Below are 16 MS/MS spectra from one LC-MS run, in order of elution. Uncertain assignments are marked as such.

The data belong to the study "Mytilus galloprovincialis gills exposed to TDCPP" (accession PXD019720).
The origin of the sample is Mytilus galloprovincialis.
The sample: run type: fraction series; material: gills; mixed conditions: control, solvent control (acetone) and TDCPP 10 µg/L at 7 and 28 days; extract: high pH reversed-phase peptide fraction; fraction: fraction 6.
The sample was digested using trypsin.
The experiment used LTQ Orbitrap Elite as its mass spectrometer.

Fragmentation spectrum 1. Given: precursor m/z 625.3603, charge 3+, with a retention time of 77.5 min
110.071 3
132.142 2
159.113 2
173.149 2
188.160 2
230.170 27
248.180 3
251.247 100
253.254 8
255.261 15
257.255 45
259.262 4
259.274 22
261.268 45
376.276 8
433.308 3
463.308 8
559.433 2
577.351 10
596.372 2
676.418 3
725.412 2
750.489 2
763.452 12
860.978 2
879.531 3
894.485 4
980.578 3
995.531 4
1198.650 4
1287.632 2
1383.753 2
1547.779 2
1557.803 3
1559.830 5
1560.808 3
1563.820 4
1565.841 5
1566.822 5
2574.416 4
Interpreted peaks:
376.276: y1 +K[TMT6plex]
463.308: y2 +S
577.351: y3 +N
676.418: y4 +V
763.452: y5 +S
894.485: y6 +M
995.531: y7 +T
1287.632: y9 +YE
750.489: b2 +[TMT6plex]-K[TMT6plex]Y
879.531: b3 +E
980.578: b4 +T
1198.650: b6 +MS
559.433: a1
230.170: cleaved tag
Match: [TMT6plex]-K[TMT6plex]YETMSVNSK[TMT6plex]
Estimated confidence: fair

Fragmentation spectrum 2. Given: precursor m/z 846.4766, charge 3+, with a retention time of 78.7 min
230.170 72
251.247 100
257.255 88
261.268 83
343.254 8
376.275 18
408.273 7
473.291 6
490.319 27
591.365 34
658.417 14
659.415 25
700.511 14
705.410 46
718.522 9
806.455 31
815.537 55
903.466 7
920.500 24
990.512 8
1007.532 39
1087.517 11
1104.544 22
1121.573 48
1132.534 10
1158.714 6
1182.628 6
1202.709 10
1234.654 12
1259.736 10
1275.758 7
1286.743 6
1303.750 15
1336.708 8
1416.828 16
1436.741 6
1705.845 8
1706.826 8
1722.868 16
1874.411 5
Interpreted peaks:
376.275: y1 +K[TMT6plex]
490.319: y2 +N
591.365: y3 +T
705.410: y4 +N
806.455: y5 +T
920.500: y6 +N
1007.532: y7 +S
1121.573: y8 +N
1234.654: y9 +I
1436.741: y11 +TT
1722.868: y14 +GQT
343.254: b1 +[TMT6plex]-L
700.511: b2 +K[TMT6plex]
815.537: b3 +N[Deamidated]
408.273: b3^2+
1202.709: b7
1303.750: b8 +T
1416.828: b9 +I
473.291: y2-17
903.466: y6-17
990.512: y7-17
1104.544: y8-17
1705.845: y14-17
1286.743: b8-17
1275.758: a8
230.170: cleaved tag
Match: [TMT6plex]-LK[TMT6plex]N[Deamidated]GQTTTINSNTNTNK[TMT6plex]
Estimated confidence: firm
Theoretical neutral mass: 2536.4065 Da | Precursor mass error: +0.6 ppm | Backbone bonds with an ion: 14 of 16 | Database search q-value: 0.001

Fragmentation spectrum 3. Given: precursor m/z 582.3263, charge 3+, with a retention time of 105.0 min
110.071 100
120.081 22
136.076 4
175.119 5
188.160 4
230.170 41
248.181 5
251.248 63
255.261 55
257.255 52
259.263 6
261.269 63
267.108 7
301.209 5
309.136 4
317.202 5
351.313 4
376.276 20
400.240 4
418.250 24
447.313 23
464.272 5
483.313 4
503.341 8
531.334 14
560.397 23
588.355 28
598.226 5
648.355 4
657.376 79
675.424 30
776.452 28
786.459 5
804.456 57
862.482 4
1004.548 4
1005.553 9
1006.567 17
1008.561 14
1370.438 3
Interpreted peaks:
376.276: y1 +K[TMT6plex]
447.313: y2 +A
560.397: y3 +L
675.424: y4 +D
317.202: b1 +[TMT6plex]-S
418.250: b2 +T
531.334: b3 +I
588.355: b4 +G
657.376: b5 +S[Dehydrated]
786.459: y5-18
400.240: b2-18
503.341: a3
267.108: HE internal
110.071: immonium H
120.081: immonium F
230.170: cleaved tag
Match: [TMT6plex]-STIGS[Dehydrated]FHEDLAK[TMT6plex]
Estimated confidence: good
Theoretical neutral mass: 1743.9561 Da | Precursor mass error: +0.5 ppm | Backbone bonds with an ion: 9 of 11 | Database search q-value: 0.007

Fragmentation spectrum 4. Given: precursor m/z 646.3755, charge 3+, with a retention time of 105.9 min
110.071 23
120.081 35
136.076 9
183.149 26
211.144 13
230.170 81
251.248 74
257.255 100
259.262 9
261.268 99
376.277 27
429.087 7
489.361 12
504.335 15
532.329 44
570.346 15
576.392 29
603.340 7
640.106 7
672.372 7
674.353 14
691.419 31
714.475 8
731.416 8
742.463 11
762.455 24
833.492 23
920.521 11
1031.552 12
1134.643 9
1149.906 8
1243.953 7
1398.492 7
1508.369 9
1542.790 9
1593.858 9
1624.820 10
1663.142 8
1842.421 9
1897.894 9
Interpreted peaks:
376.277: y1 +K[TMT6plex]
489.361: y2 +L
576.392: y3 +S
691.419: y4 +D
762.455: y5 +A
833.492: y6 +A
920.521: y7 +S
532.329: b3 +SSK[TMT6plex]
742.463: b5 +PI
1031.552: y8-17
504.335: a3
714.475: a5
120.081: immonium F
230.170: cleaved tag
Match: SSK[TMT6plex]PIFQSAADSLK[TMT6plex]
Estimated confidence: firm
Theoretical neutral mass: 1936.1035 Da | Precursor mass error: +0.6 ppm | Backbone bonds with an ion: 9 of 13 | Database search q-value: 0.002

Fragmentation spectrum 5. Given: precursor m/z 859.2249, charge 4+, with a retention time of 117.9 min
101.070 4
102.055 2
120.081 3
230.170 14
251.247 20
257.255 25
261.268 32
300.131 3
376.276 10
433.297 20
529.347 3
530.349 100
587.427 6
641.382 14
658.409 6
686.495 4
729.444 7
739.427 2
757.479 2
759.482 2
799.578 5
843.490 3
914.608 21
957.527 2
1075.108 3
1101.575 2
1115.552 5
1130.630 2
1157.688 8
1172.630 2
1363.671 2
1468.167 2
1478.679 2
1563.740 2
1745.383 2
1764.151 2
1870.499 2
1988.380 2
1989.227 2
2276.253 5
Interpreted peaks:
376.276: y1 +K[TMT6plex]
433.297: y2 +G
530.349: y3 +P
658.409: y4 +Q
729.444: y5 +A
843.490: y6 +N
957.527: y7 +N
587.427: b1 +[TMT6plex]-K[TMT6plex]
686.495: b2 +V
799.578: b3 +I
914.608: b4 +N[Deamidated]
1157.688: b7 +GAD
641.382: y4-17
1130.630: b14-17^2+
300.131: NNA internal
101.070: immonium Q
102.055: immonium E
120.081: immonium F
230.170: cleaved tag
Match: [TMT6plex]-K[TMT6plex]VIN[Deamidated]GADK[TMT6plex]YSYTFTAENNAQPGK[TMT6plex]
Estimated confidence: good
Theoretical neutral mass: 3432.8701 Da | Precursor mass error: +0.1 ppm | Backbone bonds with an ion: 12 of 22

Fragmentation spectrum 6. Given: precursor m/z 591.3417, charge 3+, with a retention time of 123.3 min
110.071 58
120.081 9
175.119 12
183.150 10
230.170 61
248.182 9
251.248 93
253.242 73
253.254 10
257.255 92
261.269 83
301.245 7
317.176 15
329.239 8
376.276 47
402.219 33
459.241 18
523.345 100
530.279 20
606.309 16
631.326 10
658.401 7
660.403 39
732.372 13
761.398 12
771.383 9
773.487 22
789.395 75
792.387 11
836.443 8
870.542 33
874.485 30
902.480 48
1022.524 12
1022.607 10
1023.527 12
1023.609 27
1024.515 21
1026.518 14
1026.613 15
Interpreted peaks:
376.276: y1 +K[TMT6plex]
523.345: y2 +F
660.403: y3 +H
773.487: y4 +L
870.542: y5 +P
402.219: b2 +[TMT6plex]-GN[Deamidated]
459.241: b3 +G
530.279: b4 +A
631.326: b5 +T
732.372: b6 +T
789.395: b7 +G
902.480: b8 +L
771.383: b7-18
761.398: a7
874.485: a8
110.071: immonium H
120.081: immonium F
230.170: cleaved tag
Match: [TMT6plex]-GN[Deamidated]GATTGLPLHFK[TMT6plex]
Estimated confidence: firm
Theoretical neutral mass: 1771.0034 Da | Precursor mass error: -0.1 ppm | Backbone bonds with an ion: 11 of 12 | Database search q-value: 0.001

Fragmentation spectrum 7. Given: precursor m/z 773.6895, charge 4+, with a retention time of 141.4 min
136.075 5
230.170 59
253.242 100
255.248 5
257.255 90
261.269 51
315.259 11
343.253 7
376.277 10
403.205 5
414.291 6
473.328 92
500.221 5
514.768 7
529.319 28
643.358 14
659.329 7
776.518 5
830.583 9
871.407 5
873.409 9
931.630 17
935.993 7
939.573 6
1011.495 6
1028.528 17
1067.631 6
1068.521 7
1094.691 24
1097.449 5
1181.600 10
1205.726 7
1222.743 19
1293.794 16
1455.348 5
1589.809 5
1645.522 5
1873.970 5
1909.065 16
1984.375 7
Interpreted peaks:
376.277: y1 +K[TMT6plex]
473.328: y2 +P
830.583: y3 +K[TMT6plex]
931.630: y4 +T
1094.691: y5 +Y
1222.743: y6 +Q
1293.794: y7 +A
343.253: b1 +[TMT6plex]-I
414.291: b2 +A
529.319: b3 +D
643.358: b4 +N
1028.528: b7 +NRN[Deamidated]
514.768: b7^2+
1205.726: y6-17
1011.495: b7-17
1068.521: b8-17
1181.600: b9-17
315.259: a1
500.221: DNNR internal
136.075: immonium Y
230.170: cleaved tag
Match: [TMT6plex]-IADNNRN[Deamidated]GLLSASELAQYTK[TMT6plex]PK[TMT6plex]
Estimated confidence: good
Theoretical neutral mass: 3090.7282 Da | Precursor mass error: +0.2 ppm | Backbone bonds with an ion: 12 of 21

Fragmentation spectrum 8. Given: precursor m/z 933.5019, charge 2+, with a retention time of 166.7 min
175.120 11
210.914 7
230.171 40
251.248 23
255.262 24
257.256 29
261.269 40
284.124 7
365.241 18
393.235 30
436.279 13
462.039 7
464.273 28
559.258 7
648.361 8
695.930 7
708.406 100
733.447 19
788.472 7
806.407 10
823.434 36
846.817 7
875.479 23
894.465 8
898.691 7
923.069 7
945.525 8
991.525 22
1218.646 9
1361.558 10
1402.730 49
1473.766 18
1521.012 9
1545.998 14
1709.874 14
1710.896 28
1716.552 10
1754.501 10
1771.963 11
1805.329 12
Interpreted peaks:
175.120: y1 +R
708.406: y6
823.434: y7 +N[Deamidated]
894.465: y8 +A
991.525: y9 +P
1218.646: y11 +IN
1402.730: y13 +PS
1473.766: y14 +A
393.235: b1 +[TMT6plex]-Y
464.273: b2 +A
648.361: b4 +PS
875.479: b6 +IN
806.407: y7-17
365.241: a1
436.279: a2
284.124: PAN[Deamidated] internal
230.171: cleaved tag
Match: [TMT6plex]-YAPSINPAN[Deamidated]FTALTR
Estimated confidence: firm
Theoretical neutral mass: 1864.9886 Da | Precursor mass error: +0.3 ppm | Backbone bonds with an ion: 8 of 14 | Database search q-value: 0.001

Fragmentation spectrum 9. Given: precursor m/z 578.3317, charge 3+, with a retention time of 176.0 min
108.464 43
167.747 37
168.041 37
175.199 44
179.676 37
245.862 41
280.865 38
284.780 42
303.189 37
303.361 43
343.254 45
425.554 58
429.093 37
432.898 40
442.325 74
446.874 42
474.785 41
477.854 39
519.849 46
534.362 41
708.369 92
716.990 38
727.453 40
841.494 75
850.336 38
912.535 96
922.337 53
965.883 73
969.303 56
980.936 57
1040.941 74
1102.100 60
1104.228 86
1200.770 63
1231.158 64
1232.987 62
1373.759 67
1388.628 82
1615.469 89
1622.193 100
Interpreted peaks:
708.369: y6
343.254: b1 +[TMT6plex]-L
442.325: b2 +V
727.453: b5 +IN[Deamidated]G
841.494: b6 +N
912.535: b7 +A
Match: [TMT6plex]-LVIN[Deamidated]GNAITVFGER
Estimated confidence: fair

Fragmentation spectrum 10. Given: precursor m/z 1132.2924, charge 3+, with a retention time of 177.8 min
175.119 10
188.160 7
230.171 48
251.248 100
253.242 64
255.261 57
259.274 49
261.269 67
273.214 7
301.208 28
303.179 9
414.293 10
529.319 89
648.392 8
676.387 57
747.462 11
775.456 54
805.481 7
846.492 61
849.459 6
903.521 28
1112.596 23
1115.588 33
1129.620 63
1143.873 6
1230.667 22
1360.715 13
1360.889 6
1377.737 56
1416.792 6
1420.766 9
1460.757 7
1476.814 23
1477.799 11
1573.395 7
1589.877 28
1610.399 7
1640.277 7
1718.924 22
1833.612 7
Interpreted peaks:
175.119: y1 +R
303.179: y2 +Q
903.521: y6
1129.620: y8 +PE
1230.667: y9 +T
1377.737: y10 +F
1476.814: y11 +V
1589.877: y12 +L
1718.924: y13 +E
301.208: b1 +[TMT6plex]-A
414.293: b2 +L
529.319: b3 +D
676.387: b4 +F
775.456: b5 +V
846.492: b6 +A
1115.588: b9 +PGN[Deamidated]
1112.596: y8-17
1360.715: y10-17
273.214: a1
648.392: a4
747.462: a5
230.171: cleaved tag
Match: [TMT6plex]-ALDFVAPGN[Deamidated]GK[TMT6plex]FELVFTPEGGK[TMT6plex]EQR
Estimated confidence: good
Theoretical neutral mass: 3393.8541 Da | Precursor mass error: +0.4 ppm | Backbone bonds with an ion: 16 of 24

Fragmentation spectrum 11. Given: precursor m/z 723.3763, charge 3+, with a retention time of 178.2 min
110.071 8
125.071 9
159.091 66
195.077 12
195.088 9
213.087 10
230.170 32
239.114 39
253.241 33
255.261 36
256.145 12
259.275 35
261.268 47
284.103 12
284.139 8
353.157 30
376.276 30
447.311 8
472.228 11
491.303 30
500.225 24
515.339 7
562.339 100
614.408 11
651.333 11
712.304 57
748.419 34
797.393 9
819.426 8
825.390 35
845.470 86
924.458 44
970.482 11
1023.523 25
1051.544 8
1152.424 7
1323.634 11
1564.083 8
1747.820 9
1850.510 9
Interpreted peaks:
376.276: y1 +K[TMT6plex]
491.303: y2 +D
562.339: y3 +A
748.419: y4 +W
845.470: y5 +P
239.114: b2 +TH
353.157: b3 +N
500.225: b4 +F
712.304: b6 +PD
825.390: b7 +I
924.458: b8 +V
1023.523: b9 +V
472.228: a4
797.393: a7
213.087: PD internal
256.145: PW-28 internal
284.139: PW internal
110.071: immonium H
159.091: immonium W
230.170: cleaved tag
Match: THNFPDIVVWNPWADK[TMT6plex]
Estimated confidence: firm
Theoretical neutral mass: 2167.1054 Da | Precursor mass error: +0.8 ppm | Backbone bonds with an ion: 12 of 15 | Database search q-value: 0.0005

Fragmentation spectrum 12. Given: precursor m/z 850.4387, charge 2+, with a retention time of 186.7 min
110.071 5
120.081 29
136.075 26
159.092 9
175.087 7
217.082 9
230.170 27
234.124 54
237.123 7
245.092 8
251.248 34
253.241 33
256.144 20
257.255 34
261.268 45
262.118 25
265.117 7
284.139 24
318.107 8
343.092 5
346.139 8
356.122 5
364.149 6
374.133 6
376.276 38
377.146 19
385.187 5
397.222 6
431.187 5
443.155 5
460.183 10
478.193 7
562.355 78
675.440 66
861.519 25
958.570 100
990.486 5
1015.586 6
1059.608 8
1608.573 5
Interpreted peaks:
376.276: y1 +K[TMT6plex]
562.355: y2 +W
675.440: y3 +L
861.519: y4 +W
958.570: y5 +P
262.118: b2 +NF
377.146: b3 +D
478.193: b4 +T
245.092: b2-17
460.183: b4-18
234.124: a2
217.082: DT internal
237.123: TY-28 internal
256.144: PW-28 internal
265.117: TY internal
284.139: PW internal
346.139: FDT-18 internal
364.149: FDT internal
385.187: TPW internal
397.222: PWL internal
120.081: immonium F
136.075: immonium Y
159.092: immonium W
230.170: cleaved tag
Match: NFDTYTPWLWK[TMT6plex]
Estimated confidence: firm
Theoretical neutral mass: 1698.8609 Da | Precursor mass error: +1.2 ppm | Backbone bonds with an ion: 8 of 10 | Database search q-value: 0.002

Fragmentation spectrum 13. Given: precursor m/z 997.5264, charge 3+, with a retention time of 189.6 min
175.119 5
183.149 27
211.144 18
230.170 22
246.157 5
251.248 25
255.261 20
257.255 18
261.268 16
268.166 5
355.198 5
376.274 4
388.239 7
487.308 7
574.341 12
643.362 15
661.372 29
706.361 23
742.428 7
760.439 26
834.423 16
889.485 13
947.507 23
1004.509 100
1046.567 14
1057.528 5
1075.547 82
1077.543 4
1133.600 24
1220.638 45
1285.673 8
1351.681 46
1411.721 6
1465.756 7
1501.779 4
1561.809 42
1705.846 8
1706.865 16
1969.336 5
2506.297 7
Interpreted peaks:
175.119: y1 +R
246.157: y2 +A
706.361: y6
834.423: y7 +Q
947.507: y8 +L
1046.567: y9 +V
1133.600: y10 +S
1220.638: y11 +S
1351.681: y12 +M
1561.809: y14 +PI
388.239: b2 +[TMT6plex]-AS
487.308: b3 +V
574.341: b4 +S
661.372: b5 +S
760.439: b6 +V
889.485: b7 +E
1004.509: b8 +D
1075.547: b9 +A
1285.673: b11 +PI
643.362: b5-18
742.428: b6-18
1057.528: b9-18
1411.721: b13-18
183.149: PI-28 internal
211.144: PI internal
268.166: PIG internal
355.198: PIGS internal
230.170: cleaved tag
Match: [TMT6plex]-ASVSSVEDAPIGSPIMSSVLQGQFQAR
Estimated confidence: good
Theoretical neutral mass: 2989.5382 Da | Precursor mass error: +6.4 ppm | Backbone bonds with an ion: 19 of 26 | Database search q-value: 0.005

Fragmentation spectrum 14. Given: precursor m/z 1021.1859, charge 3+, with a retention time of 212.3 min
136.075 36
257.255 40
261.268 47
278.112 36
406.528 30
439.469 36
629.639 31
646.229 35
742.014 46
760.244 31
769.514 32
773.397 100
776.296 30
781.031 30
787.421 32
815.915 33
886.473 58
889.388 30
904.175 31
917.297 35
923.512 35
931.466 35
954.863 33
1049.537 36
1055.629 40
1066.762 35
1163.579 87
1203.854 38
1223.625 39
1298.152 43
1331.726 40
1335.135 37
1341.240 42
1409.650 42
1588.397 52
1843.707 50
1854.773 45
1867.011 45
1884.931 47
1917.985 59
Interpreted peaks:
923.512: y6
1223.625: y9 +GNE
773.397: b6
886.473: b7 +I
1049.537: b8 +Y
1163.579: b9 +N
136.075: immonium Y
Match: [TMT6plex]-ISN[Deamidated]GGNIYNIVYNWGNEGYNVNK[TMT6plex]
Estimated confidence: fair
Not ruled out: [TMT6plex]-ISNGGN[Deamidated]IYNIVYNWGNEGYNVNK[TMT6plex] (speculative)

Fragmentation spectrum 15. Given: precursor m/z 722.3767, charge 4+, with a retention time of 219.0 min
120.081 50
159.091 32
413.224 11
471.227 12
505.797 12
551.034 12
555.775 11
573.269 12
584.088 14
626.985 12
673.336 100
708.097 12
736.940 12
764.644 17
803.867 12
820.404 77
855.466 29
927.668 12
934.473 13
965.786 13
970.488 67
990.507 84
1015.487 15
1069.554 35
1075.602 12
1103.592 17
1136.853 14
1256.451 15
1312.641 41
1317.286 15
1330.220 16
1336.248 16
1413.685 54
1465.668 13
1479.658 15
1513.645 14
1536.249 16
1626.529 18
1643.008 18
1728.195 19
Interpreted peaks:
413.224: y3 +HTR
855.466: y7
970.488: y8 +D
1069.554: y9 +V
1312.641: y11 +NE
1413.685: y12 +T
673.336: b5
820.404: b6 +F
990.507: b8 +LG
1103.592: b9 +I
1075.602: a9
120.081: immonium F
159.091: immonium W
Match: [TMT6plex]-SPGSDFLGILAWTNEVDLETVHTR
Estimated confidence: good
Theoretical neutral mass: 2885.4762 Da | Precursor mass error: +0.5 ppm | Backbone bonds with an ion: 10 of 23 | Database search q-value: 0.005

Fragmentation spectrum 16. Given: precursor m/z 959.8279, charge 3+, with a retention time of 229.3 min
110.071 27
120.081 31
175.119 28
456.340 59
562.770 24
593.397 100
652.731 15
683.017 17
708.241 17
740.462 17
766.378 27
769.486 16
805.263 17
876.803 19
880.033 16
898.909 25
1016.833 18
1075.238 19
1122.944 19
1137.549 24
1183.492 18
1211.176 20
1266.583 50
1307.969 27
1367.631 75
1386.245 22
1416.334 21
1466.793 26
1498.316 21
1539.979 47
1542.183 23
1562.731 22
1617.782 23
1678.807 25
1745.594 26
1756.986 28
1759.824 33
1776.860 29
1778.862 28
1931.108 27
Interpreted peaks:
175.119: y1 +R
766.378: y6
1137.549: y9 +EEI
1266.583: y10 +E
1367.631: y11 +T
1678.807: y14 +PTI
456.340: b2 +[TMT6plex]-IL
593.397: b3 +H
740.462: b4 +F
110.071: immonium H
120.081: immonium F
Match: [TMT6plex]-ILHFFNTPPTITEEEISELFDR
Estimated confidence: good
Theoretical neutral mass: 2876.4799 Da | Precursor mass error: -6.3 ppm | Backbone bonds with an ion: 9 of 21 | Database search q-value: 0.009